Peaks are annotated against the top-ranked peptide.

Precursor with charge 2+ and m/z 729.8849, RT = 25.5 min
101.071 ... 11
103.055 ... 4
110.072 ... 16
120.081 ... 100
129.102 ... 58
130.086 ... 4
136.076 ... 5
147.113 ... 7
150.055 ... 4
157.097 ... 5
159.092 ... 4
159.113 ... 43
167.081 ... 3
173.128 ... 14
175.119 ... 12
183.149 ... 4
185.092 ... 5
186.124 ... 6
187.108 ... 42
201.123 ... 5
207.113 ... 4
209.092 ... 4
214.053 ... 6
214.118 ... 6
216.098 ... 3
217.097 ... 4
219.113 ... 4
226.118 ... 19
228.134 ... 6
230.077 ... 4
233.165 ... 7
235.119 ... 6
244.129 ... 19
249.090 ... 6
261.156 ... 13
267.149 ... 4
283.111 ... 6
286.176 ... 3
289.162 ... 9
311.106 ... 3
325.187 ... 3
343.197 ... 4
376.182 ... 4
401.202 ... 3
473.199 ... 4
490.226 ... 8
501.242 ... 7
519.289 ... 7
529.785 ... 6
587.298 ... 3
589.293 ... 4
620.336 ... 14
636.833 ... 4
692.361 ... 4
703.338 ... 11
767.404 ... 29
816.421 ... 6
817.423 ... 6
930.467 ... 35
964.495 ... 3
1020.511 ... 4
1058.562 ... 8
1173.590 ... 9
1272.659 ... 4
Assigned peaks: 120.081 -> immonium F | 159.113 -> a2 | 187.108 -> b2 | 930.467 -> y8 | 767.404 -> y7 | 244.129 -> int(DK) | 620.336 -> y6 | 173.128 -> int(TV-CO) | 175.119 -> y1 | 1173.590 -> y10 | 1058.562 -> y9 | 519.289 -> y5 | 529.785 -> y9++ | 136.076 -> immonium Y | 201.123 -> int(TV) | 343.197 -> int(VDK) | 1272.659 -> y11 | 636.833 -> y11++ | 692.361 -> b6 | 286.176 -> b3 | 401.202 -> b4 | 587.298 -> y10++
Assignment: SVVDKYFTGTVSR
How sure: 0.99
PTMs: none
Molecular formula: C65H103N17O21
Calculated mass: 1457.7514 Da
Error: +2.6 ppm
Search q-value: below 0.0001
Source protein: Glutamate synthase [NADPH] large chain (gltB, B6EKZ4)
Position in protein: 758-770
Stretches of unproven order: S1-V2, G9-S12

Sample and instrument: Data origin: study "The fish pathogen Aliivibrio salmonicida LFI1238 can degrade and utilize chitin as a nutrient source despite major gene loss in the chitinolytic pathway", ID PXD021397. The sample under study is from Aliivibrio salmonicida LFI1238. Experimental condition: strain: LFI1238; medium: minimal medium with 1% beta-chitin as sole carbon source; time: mid-exponential phase. Digestion enzyme: trypsin. How were the spectra acquired? On Q Exactive, using HCD.